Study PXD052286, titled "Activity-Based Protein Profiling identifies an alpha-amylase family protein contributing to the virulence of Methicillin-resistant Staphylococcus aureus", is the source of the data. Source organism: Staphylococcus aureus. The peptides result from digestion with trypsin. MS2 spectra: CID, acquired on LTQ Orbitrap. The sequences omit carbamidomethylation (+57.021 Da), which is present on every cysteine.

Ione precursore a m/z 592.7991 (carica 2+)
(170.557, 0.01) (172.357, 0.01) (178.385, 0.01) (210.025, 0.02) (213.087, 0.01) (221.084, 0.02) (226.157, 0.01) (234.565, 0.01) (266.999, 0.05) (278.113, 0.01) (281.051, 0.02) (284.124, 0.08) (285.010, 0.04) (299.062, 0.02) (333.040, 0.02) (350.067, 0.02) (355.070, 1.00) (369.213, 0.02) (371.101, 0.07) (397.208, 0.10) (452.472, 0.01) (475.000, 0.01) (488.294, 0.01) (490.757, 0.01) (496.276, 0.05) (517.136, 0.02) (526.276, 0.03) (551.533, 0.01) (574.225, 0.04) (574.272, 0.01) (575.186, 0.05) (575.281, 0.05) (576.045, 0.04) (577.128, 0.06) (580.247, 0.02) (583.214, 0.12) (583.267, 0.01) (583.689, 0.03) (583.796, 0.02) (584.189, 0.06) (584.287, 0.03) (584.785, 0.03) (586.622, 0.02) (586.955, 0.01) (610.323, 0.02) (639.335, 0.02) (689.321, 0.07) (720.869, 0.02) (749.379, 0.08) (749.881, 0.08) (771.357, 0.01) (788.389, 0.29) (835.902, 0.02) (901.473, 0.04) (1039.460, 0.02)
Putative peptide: DPAIVNENANK
Match confidence: 0.99
Formula: C49H81N15O19
Calculated mass: 1183.5833 Da
Error: +0.3 ppm
Intensity explained: 29%
Bond coverage: 5 of 10
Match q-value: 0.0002
Observed mass: 1183.584 Da
Fragment assignments:
575.281: y5
689.321: y6
788.389: y7
901.473: y8
213.087: b2
284.124: b3
397.208: b4
496.276: b5
610.323: b6
771.357: y7-NH3
526.276: y10-H2O++
369.213: a4
583.796: precursor-H2O++
584.287: precursor-NH3++
584.785: precursor-NH3++ iso1